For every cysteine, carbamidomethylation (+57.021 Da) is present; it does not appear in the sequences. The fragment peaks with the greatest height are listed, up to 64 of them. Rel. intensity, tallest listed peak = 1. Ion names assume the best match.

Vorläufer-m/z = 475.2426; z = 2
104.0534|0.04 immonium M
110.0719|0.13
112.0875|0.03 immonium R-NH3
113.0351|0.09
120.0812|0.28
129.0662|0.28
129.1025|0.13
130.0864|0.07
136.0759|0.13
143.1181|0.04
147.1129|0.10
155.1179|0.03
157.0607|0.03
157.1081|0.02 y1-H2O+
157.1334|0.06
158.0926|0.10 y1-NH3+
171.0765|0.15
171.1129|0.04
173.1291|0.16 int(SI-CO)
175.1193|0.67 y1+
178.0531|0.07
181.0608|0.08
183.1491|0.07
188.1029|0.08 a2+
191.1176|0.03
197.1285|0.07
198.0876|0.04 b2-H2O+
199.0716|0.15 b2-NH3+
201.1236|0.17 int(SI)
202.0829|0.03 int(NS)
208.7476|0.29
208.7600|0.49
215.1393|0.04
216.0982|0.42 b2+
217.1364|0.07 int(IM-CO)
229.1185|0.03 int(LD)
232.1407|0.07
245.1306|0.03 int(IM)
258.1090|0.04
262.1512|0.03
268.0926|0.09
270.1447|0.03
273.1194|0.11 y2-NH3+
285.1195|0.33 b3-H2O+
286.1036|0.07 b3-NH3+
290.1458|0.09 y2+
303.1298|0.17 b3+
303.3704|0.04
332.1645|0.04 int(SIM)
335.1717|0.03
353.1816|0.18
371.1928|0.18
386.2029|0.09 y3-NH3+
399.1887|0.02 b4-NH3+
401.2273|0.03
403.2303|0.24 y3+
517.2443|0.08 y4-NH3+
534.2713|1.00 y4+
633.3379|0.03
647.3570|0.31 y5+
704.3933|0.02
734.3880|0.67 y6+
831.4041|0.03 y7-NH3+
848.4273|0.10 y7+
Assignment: TNSIMLDR
Assignment confidence: 99%
Modified residues: none | Molecular formula: C38H68N12O14S | Precursor error: +0.8 ppm | Intensity explained: 61% | Cleavages seen: 7 of 7 | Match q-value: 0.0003 | Precursor neutral mass: 948.471 Da | Order taken from the database: none

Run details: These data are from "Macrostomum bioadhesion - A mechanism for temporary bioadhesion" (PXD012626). Source organism: Macrostomum lignano. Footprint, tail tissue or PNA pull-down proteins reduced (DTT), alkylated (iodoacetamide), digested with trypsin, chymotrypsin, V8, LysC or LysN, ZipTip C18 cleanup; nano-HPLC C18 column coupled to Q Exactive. Conditions of this sample: strain: DV1; material: tail tissue; extract: deglycosylated. The enzyme used for digestion was trypsin. The instrument was Q Exactive, and the fragmentation method was HCD.